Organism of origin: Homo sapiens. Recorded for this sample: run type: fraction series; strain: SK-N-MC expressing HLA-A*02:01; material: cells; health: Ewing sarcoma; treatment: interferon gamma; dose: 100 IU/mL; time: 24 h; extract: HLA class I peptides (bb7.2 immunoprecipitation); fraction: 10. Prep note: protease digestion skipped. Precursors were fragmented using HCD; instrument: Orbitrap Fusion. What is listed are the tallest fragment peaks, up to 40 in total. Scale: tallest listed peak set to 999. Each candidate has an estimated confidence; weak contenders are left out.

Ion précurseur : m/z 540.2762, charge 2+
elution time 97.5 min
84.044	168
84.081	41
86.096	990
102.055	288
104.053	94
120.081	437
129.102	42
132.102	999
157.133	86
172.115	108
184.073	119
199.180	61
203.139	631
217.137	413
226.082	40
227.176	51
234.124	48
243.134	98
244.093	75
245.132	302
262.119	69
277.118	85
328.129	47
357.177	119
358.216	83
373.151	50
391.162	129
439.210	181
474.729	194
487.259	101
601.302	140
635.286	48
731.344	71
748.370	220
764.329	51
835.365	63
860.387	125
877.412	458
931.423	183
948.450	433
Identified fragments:
  132.102 y1
  203.139 y2
  245.132 b2
  358.216 b3
  487.259 b4
  601.302 b5
  748.370 b6
  877.412 b7
  948.450 b8
  731.344 b6-NH3
  860.387 b7-NH3
  931.423 b8-NH3
  217.137 a2
  199.180 int(II-CO)
  226.082 int(EN-H2O)
  227.176 int(II)
  234.124 int(NF-CO)
  243.134 int(IE)
  244.093 int(EN)
  262.119 int(NF)
  277.118 int(FE)
  357.177 int(IEN)
  373.151 int(ENF-H2O)
  391.162 int(ENF)
  84.044 immonium E-H2O
  86.096 immonium L/I
  102.055 immonium E
  104.053 immonium M
  120.081 immonium F
Peptide candidates:
1. MIIENFEAL | 0.99
Modified residues: none
Calculated monoisotopic mass: 1078.5369 Da
Precursor error: +0.9 ppm
Bonds covered: 7 of 8
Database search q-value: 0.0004
Protein: RNA-binding protein 26 (RBM26, Q5T8P6)
Neutral mass: 1078.538 Da